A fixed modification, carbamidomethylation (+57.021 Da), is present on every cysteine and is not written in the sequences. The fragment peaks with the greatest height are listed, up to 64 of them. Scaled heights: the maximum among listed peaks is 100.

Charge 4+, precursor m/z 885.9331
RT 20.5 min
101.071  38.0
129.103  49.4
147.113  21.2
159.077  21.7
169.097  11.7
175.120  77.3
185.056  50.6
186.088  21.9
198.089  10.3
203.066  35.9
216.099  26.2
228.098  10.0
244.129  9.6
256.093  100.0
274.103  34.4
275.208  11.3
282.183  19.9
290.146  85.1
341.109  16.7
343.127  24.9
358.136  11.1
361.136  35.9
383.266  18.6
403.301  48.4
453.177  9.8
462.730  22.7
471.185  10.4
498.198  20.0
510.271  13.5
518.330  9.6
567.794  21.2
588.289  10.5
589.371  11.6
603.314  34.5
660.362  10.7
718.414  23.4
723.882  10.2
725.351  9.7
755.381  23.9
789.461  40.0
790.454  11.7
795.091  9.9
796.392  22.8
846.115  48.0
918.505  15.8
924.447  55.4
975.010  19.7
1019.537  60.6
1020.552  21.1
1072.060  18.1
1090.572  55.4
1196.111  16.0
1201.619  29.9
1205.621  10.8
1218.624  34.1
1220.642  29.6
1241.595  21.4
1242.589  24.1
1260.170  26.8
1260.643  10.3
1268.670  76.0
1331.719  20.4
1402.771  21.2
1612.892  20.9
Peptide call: DSASQGTGQGDPGPAAGHHAQPLALQATEAEADKKK with an M+1 precursor, 0.90
Mods: none
Calculated mass: 3538.7037 Da
Share of listed intensity explained: 65%
Cleavages seen: 20 of 35
Protein match: Centrosomal protein of 152 kDa (CEP152, O94986)
Observed mass: 3539.703 Da (M+1 peak)
Stretches of unproven order: D1-S2, Q5-D11, P12-A16, G17-H18, H19-Q21, P22-L23
Identified fragments: y1 = 147.113; y2 = 275.208; y3 = 403.301; y4 = 518.330; y5 = 589.371; y6 = 718.414; y7 = 789.461; y8 = 918.505; y9 = 1019.537; y9 2+ = 510.271; y10 = 1090.572; y11 = 1218.624; y12 = 1331.719; y13 = 1402.771; y15 = 1612.892; y18 2+ = 975.010; y20 2+ = 1072.060; y25 2+ = 1268.670; y25 3+ = 846.115; b2 = 203.066; b3 = 274.103; b4 = 361.136; y1-H2O = 129.103; y11-NH3 = 1201.619; y25-NH3 2+ = 1260.170; b2-H2O = 185.056; b3-H2O = 256.093; b4-H2O = 343.127; b5-H2O = 471.185; int SA = 159.077; int PA = 169.097; int QG = 186.088; int SQ-H2O = 198.089; int SQ = 216.099; int DK = 244.129; int PLA = 282.183; int GQGD = 358.136; imm Q = 101.071

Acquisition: The sample was prepared from Homo sapiens. Conditions of this sample: material: purified centrosomes; extract: centrosome fraction; method: nanoLC-MS/MS, Q Exactive. Digestion of the proteins employed trypsin. Precursors were fragmented using HCD.